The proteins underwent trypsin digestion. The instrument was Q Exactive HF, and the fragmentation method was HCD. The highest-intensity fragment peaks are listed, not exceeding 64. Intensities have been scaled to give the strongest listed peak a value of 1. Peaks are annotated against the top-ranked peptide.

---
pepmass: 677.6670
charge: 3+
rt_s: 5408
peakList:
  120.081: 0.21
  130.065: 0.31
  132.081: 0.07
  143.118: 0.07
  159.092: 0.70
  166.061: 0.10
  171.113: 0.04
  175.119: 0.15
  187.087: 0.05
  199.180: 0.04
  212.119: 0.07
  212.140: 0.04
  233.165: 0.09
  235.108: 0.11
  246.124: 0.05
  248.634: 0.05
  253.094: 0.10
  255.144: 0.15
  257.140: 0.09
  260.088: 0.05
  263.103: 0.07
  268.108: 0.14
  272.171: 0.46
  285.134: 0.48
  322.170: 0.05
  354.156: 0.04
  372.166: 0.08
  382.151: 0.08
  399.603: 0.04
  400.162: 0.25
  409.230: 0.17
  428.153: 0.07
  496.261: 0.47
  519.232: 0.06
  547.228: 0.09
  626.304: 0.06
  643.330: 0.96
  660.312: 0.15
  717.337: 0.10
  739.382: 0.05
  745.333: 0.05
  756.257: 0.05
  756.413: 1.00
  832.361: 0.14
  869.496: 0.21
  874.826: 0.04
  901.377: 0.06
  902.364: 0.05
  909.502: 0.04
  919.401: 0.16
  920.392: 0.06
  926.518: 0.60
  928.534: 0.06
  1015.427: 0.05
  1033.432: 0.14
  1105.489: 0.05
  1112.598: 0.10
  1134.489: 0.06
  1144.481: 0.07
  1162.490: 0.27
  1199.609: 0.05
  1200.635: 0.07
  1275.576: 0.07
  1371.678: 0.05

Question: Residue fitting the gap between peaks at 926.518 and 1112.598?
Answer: gap=186.080; residue=tryptophan (W); residue mass=186.079

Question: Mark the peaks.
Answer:
| m/z | ion |
|---|---|
| 175.119 | y1 |
| 272.171 | y2 |
| 409.230 | y3 |
| 496.261 | y4 |
| 248.634 | y4++ |
| 643.330 | y5 |
| 322.170 | y5++ |
| 756.413 | y6 |
| 869.496 | y7 |
| 926.518 | y8 |
| 1112.598 | y9 |
| 1371.678 | y12 |
| 285.134 | b2 |
| 400.162 | b3 |
| 547.228 | b4 |
| 660.312 | b5 |
| 717.337 | b6 |
| 832.361 | b7 |
| 1162.490 | b10 |
| 1275.576 | b11 |
| 255.144 | y2-NH3 |
| 626.304 | y5-NH3 |
| 739.382 | y6-NH3 |
| 382.151 | b3-H2O |
| 901.377 | b8-H2O |
| 1144.481 | b10-H2O |
| 257.140 | a2 |
| 372.166 | a3 |
| 519.232 | a4 |
| 143.118 | int. LG-CO |
| 171.113 | int. LG |
| 235.108 | int. FS |
| 253.094 | int. HD |
| 260.088 | int. GDS |
| 263.103 | int. DF |
| 120.081 | F immonium |
| 159.092 | W immonium |

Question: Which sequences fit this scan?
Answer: FHDFLGDSWGILFSHPR
Estimated confidence: high
Could also be: none found

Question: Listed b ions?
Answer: b2, b3, b4, b5, b6, b7, b10 and b11.

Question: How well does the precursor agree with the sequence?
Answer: m/z calculated: 677.6672. Resulting error: -0.3 ppm.

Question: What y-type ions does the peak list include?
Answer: y1, y2, y3, y4, y5, y6, y7, y8, y9 and y12.